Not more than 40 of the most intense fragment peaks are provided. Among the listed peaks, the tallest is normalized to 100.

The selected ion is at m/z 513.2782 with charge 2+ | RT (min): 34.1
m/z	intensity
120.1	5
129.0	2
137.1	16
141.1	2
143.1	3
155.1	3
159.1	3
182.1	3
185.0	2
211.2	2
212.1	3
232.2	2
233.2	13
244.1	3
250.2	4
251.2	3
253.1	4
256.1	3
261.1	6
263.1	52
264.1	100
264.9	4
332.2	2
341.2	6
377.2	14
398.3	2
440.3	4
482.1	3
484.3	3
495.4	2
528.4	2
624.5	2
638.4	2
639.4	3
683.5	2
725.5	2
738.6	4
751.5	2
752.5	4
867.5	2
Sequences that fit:
- ASENAIVWK(+8): strong
Precursor mass error: -1.4 ppm; Intensity explained: 13%; Backbone bonds with an ion: 6 of 8; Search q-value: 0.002; From protein: AP-2 complex subunit mu (AP2M1, Q96CW1); Position in protein: 346-354; Organism: Homo sapiens; Measured neutral mass: 1024.542 Da; Stretches of unproven order: A1-S2, A5-I6
Ion assignments:
| m/z | ion |
|---|---|
| 137.1 | y1-H2O |
| 341.2 | y2 |
| 440.3 | y3 |
| 738.6 | y6 |
| 155.1 | y1 |
| 867.5 | y7 |
| 624.5 | y5 |
| 141.1 | b2-H2O |

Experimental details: The origin of the sample is Homo sapiens. Conditions of this sample: strain: HEK293 Flp-In T-REx; material: whole cell lysate; medium: SILAC DMEM high glucose with 10% dialyzed FBS; time: 72 h after siRNA transfection; silac mix: TRABD siRNA versus non-targeting siRNA. The protease here was trypsin. Data were collected with HCD fragmentation on Orbitrap Ascend. Fragment m/z values are accurate only to about 0.5.